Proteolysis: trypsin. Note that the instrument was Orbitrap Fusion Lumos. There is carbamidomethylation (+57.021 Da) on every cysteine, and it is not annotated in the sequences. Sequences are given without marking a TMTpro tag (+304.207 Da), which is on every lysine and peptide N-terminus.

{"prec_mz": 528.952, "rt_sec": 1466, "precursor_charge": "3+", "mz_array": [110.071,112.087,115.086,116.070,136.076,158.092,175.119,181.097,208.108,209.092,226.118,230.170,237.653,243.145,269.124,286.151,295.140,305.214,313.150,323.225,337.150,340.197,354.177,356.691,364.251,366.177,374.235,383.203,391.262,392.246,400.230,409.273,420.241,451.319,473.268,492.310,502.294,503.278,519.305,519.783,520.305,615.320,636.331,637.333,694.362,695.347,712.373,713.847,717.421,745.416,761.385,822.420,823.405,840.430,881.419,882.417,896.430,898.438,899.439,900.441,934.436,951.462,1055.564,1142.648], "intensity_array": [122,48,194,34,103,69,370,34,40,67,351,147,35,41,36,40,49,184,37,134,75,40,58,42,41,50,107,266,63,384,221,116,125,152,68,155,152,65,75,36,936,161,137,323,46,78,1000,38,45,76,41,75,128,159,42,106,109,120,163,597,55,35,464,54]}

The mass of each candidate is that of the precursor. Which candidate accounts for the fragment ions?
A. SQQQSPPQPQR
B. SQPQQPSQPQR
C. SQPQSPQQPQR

B, i.e. SQPQQPSQPQR.

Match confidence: confident
Labelled peaks:
- y1 +R, 175.12
- y3 +PQ, 400.23
- y5 +SQ, 615.32
- y6 +P, 712.37
- y6^2+, 356.69
- y7 +Q, 840.43
- b1 +S, 392.25
- b2 +Q, 520.31
- b4 +PQ, 745.42
- y1-NH3, 158.09
- y2-NH3, 286.15
- y3-NH3, 383.20
- y6-H2O, 694.36
- y6-NH3, 695.35
- y7-H2O, 822.42
- y7-NH3, 823.41
- y8-NH3, 951.46
- b2-H2O, 502.29
- b2-NH3, 503.28
- a1, 364.25
- a2, 492.31
- a4, 717.42
- internal QP, 226.12
- internal QPS-H2O, 295.14
- internal QPS, 313.15
- internal QPQ, 354.18
- immonium R-NH3, 112.09
- whole tag, 305.21